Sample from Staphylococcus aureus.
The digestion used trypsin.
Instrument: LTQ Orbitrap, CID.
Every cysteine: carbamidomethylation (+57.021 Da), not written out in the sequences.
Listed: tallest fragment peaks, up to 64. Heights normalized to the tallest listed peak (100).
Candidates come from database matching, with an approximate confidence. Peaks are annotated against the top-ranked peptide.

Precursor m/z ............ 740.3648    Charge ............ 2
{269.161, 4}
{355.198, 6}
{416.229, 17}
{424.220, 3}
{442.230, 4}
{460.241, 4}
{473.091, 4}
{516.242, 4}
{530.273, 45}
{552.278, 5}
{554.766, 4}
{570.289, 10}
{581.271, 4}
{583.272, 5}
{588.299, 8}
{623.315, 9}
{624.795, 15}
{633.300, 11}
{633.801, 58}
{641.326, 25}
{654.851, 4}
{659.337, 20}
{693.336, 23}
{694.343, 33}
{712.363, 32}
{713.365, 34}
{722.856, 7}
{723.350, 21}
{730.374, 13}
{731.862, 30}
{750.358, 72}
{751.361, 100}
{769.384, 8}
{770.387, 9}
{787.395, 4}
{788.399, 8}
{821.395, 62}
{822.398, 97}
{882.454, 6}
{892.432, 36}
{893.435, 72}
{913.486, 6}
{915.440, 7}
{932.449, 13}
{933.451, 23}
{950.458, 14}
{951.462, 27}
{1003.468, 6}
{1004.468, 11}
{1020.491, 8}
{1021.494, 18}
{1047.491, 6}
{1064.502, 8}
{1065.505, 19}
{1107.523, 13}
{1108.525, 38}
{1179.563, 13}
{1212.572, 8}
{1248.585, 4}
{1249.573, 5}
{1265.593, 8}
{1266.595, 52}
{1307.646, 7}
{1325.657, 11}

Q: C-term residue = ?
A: Histidine (H)

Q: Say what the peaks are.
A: y2 +IH (269.161); y3 +F (416.229); y4 +N (530.273); y5 +Y (693.336); y6 +G (750.358); y7 +A (821.395); y8 +A (892.432); y9 +Q (1020.491); y10 +S (1107.523); y12 +SA (1265.593); y12^2 (633.300); b5 (460.241); b6 +Q (588.299); b7 +A (659.337); b8 +A (730.374); b9 +G (787.395); b10 +Y (950.458); b11 +N (1064.502); y9-17 (1003.468); y11-17^2 (581.271); b4-18 (355.198); b5-18 (442.230); b6-18 (570.289); b7-18 (641.326); b8-18 (712.363); b9-18 (769.384); b10-18 (932.449)

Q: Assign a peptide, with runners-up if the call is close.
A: TISASQAAGYNFIH, 99%

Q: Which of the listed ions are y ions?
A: y2, y3, y4, y5, y6, y7, y8, y9, y10 and y12.